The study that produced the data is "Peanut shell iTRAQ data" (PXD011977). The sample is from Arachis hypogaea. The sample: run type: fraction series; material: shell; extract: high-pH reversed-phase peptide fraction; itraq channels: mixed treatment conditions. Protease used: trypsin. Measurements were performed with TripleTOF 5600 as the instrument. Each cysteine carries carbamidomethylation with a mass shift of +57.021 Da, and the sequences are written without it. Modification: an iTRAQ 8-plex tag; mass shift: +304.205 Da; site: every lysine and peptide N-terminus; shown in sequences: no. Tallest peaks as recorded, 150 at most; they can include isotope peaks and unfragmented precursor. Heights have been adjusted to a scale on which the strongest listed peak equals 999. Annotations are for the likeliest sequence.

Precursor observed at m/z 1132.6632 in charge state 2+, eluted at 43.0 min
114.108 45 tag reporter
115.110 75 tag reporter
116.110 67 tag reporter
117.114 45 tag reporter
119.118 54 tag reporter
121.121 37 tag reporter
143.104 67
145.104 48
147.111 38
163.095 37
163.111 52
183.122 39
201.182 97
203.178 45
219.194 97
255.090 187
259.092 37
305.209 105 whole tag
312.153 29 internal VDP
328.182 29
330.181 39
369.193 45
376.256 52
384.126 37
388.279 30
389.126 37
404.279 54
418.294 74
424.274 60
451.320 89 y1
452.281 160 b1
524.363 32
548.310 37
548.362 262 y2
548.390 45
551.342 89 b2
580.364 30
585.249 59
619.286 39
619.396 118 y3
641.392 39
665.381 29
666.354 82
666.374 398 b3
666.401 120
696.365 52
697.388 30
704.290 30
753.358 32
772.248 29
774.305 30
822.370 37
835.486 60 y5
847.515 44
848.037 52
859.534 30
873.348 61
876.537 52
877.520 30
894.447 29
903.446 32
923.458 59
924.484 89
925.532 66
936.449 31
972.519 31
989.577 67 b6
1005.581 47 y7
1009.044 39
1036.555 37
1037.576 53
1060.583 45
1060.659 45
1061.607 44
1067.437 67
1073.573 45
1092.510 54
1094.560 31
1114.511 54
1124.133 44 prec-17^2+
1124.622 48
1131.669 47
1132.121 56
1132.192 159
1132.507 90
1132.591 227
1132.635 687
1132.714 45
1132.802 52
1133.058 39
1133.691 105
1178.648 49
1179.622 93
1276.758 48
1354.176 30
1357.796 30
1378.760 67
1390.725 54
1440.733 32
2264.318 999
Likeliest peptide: FVDPLLAAQGLSEAPK (99%)
Modifications: only the fixed ones; Molecular formula: C90[13C]14H170N24[15N]2O29; Calculated monoisotopic mass: 2263.3037 Da; Mass error: +3.6 ppm; Intensity explained: 23%; Source protein: cytokinin dehydrogenase (Ahy_B01g054981, A0A445AUP0); Order taken from the database: P4-L6, A7-Q9, G10-L11, S12-E13